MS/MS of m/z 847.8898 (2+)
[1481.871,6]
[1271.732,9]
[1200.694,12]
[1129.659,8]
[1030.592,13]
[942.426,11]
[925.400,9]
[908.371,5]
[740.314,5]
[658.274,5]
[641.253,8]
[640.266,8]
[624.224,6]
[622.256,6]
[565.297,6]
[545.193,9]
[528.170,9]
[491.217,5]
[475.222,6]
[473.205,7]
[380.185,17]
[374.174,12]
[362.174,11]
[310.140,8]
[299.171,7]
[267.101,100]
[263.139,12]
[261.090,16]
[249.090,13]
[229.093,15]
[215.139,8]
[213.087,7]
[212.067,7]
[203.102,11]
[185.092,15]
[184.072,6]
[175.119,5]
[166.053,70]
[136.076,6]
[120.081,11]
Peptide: NNSNDIVNAIMELTM(ox)
Estimated probability: 0.99
Other possibilities: none found
Error: -0.0 ppm | Share of listed intensity explained: 72% | Species: Homo sapiens | Precursor neutral mass: 1693.765 Da | Stretches of unproven order: S3-D5, V7-A9, M11-E12
Peak labels: y1 (166.053) | y2-CH4SO (203.102) | b2-NH3 (212.067) | int(LT) (215.139) | b2 (229.093) | y2-H2O (249.090) | int(ME) (261.090) | y2 (267.101) | int(NAI) (299.171) | y3-H2O (362.174) | int(IME) (374.174) | y3 (380.185) | int(MELT) (475.222) | y4-H2O (491.217) | b5-NH3 (528.170) | b5 (545.193) | y5-H2O (622.256) | y5 (640.266) | b6-NH3 (641.253) | b6 (658.274) | b7-NH3 (740.314) | b9-NH3 (925.400) | b9 (942.426)

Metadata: Biological source: Homo sapiens. Sample details: strain: HEK293T; material: cells; genotype: overexpression of Flag-CaMKK2; treatment: pull-down with bait Flag-CaMKK2; extract: anti-Flag immunoprecipitate. Digested with trypsin. Acquisition details: instrument Q Exactive, fragmentation HCD.